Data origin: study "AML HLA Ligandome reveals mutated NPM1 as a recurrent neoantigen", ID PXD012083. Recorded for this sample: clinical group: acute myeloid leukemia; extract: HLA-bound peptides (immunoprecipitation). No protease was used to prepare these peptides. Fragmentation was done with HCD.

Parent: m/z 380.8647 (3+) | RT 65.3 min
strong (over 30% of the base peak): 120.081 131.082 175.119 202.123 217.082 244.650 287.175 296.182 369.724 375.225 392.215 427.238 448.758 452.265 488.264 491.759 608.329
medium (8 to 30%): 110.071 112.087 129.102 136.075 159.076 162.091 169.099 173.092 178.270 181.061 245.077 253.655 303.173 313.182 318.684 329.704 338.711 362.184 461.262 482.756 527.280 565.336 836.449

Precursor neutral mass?
1139.572 Da. Working: subtract the proton mass 1.00728 from the m/z, then multiply by 3.

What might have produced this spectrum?
* SAEDIFFRR | 99%

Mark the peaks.
112.087 (imm R-NH3), 120.081 (imm F), 131.082 (a(2)), 159.076 (b(2)), 175.119 (y(1)), 217.082 (internal-ED-CO), 245.077 (internal-ED), 313.182 (y(4)^2), 369.724 (y(5)^2), 427.238 (y(6)^2), 461.262 (y(3)-NH3), 482.756 (y(7)-H2O^2), 491.759 (y(7)^2), 527.280 (y(8)^2), 608.329 (y(4)-NH3), 836.449 (y(6)-NH3)

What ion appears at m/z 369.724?
The ion at m/z 369.724 is y(5)^2, corresponding to the last 5 residues (IFFRR), charge 2+.

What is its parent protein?
Splicing factor Cactin (CACTIN, Q8WUQ7), residues 601 to 609.

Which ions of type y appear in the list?
y1, y4, y5, y6, y7 and y8.